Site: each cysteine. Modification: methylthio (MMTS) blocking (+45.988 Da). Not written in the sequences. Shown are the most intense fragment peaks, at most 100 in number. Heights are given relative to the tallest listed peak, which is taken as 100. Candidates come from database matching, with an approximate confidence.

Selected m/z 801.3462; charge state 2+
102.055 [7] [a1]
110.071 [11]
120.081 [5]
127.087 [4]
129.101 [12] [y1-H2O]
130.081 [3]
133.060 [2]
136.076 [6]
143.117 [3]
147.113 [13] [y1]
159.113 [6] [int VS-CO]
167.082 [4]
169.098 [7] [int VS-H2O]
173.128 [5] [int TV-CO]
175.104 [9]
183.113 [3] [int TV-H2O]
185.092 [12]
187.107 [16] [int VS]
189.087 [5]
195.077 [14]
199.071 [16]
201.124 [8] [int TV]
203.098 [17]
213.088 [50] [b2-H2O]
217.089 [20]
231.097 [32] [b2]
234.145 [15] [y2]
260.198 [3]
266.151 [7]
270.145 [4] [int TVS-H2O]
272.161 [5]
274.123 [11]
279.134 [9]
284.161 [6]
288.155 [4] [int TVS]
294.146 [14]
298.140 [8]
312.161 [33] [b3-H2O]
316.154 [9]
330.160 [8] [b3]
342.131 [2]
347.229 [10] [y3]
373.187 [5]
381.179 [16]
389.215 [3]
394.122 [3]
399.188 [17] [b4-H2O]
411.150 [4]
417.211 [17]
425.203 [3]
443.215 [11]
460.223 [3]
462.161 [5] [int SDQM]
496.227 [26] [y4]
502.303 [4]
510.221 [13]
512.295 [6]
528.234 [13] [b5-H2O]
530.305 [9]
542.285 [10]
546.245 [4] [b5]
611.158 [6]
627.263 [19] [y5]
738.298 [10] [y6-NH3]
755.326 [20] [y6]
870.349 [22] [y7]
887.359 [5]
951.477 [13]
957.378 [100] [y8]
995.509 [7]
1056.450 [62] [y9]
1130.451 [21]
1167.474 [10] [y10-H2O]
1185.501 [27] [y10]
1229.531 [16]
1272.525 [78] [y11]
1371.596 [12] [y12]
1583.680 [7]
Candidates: {"ETVSEVSDQMCLSK": "near certain, 99%"}
Elemental formula: C63H108N16O26S3
Precursor error: -0.3 ppm
Matched intensity: 63%

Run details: The sample is from Acipenser baerii. Comparative proteomic study of eggs and ovarian fluid collected from the same five hormonally stimulated Siberian sturgeon females in the spawning season. The aim was to characterise the protein composition of both materials and identify differentially abundant proteins and their functions. The digest was prepared with trypsin. Data were collected on Orbitrap Exploris 480.